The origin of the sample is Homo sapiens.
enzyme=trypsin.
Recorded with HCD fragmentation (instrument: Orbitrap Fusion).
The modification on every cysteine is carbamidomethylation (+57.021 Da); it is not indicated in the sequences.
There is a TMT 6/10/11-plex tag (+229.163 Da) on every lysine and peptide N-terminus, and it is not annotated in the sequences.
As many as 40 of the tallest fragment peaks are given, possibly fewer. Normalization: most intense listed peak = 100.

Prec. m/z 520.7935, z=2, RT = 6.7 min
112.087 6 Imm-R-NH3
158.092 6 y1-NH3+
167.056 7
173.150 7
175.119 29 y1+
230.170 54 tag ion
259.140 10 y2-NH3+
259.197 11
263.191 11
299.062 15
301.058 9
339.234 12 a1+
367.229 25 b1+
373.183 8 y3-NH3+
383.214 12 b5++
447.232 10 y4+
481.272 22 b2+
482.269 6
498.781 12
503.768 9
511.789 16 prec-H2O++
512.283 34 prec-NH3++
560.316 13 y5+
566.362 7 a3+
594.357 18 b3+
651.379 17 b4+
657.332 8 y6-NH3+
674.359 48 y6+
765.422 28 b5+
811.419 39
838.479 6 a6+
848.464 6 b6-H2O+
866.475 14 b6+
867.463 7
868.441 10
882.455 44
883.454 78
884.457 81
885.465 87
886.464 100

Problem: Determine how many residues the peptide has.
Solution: 7 residues.

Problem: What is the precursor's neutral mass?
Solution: 1039.572 Da, calculated as (m/z − 1.00728) × 2.

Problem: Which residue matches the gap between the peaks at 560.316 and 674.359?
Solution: Observed difference: 114.043. Matching residue: asparagine (N). Residue mass: 114.043.

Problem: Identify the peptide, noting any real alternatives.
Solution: HNLGNTR, 0.99

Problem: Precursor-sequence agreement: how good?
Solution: Error in ppm: -0.1 (calculated m/z 520.7936).

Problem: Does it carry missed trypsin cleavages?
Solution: No missed cleavages.